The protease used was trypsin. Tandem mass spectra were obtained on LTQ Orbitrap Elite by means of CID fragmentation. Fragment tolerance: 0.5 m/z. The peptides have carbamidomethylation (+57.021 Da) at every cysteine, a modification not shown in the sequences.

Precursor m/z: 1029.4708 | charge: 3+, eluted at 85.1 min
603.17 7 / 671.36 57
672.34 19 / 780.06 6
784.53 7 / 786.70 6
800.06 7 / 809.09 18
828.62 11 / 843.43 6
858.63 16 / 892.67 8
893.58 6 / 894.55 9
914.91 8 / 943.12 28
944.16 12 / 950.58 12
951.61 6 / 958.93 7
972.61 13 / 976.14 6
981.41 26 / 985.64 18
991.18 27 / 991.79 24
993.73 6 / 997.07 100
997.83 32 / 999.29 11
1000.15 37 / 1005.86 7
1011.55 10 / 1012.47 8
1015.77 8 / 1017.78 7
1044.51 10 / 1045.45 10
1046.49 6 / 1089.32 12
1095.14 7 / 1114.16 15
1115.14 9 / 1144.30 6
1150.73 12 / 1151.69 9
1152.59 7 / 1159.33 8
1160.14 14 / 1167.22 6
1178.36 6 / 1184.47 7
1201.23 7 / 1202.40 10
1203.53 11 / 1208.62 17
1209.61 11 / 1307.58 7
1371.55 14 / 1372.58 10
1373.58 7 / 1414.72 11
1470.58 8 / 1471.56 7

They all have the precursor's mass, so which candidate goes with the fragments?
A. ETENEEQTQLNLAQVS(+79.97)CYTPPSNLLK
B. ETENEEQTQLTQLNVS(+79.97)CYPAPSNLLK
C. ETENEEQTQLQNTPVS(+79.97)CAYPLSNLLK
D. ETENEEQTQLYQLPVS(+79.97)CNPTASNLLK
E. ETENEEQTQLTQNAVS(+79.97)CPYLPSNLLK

Answer E: ETENEEQTQLTQNAVS(+79.97)CPYLPSNLLK.

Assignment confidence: firm
Fragment assignments:
| m/z | ion |
|---|---|
| 603.17 | b5 |
| 671.36 | y6 |
| 672.34 | y6 13C |
| 784.53 | y7 |
| 809.09 | b14(2+) |
| 828.62 | y14(2+) |
| 858.63 | b15(2+) |
| 943.12 | y16(2+) |
| 950.58 | y17-98(2+) |
| 997.07 | prec-98(3+) |
| 999.29 | y17(2+) |
| 1044.51 | y9 |
| 1089.32 | b9 |
| 1114.16 | y19(2+) |
| 1184.47 | b10-18 |
| 1202.40 | b10 |
| 1208.62 | b20(2+) |
| 1371.55 | y11 |
| 1470.58 | y12 or b25(2+) |